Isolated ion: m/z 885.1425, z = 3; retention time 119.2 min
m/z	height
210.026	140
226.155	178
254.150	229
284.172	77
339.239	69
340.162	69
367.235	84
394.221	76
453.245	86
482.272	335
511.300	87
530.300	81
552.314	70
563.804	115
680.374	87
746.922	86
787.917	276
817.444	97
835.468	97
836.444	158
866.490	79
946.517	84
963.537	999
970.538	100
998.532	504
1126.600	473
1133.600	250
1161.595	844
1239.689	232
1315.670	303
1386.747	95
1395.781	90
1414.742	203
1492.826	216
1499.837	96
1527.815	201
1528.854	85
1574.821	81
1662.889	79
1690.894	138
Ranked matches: {"ITRLYTSYYPGVLYPNQLVQHK": 0.99}
Theoretical neutral mass: 2652.4064 Da
Mass error: -0.3 ppm
Bond coverage: 11 of 21
Precursor neutral mass: 2652.406 Da
Ions assigned: int PGV (254.150); y2 (284.172); int PNQ (340.162); int PGVL (367.235); y3-H2O (394.221); int PNQL (453.245); y8++ (482.272); y4 (511.300); int PGVLY (530.300); int PNQLV (552.314); y9++ (563.804); int PNQLVQ (680.374); y13++ (746.922); b7 (835.468); y7 (866.490); y8-NH3 (946.517); y8 (963.537); a8 (970.538); b8 (998.532); y9 (1126.600); a9 (1133.600); b9 (1161.595); y10 (1239.689); b11 (1315.670); a12 (1386.747); y12 (1395.781); b12 (1414.742); y13 (1492.826); a13 (1499.837); b13 (1527.815); a14 (1662.889); b14 (1690.894)

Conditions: Species listed for the study: Leishmania tarentolae and Trypanosoma cruzi cruzi. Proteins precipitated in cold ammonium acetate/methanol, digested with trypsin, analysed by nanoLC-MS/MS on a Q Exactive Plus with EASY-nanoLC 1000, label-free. The peptides result from digestion with trypsin.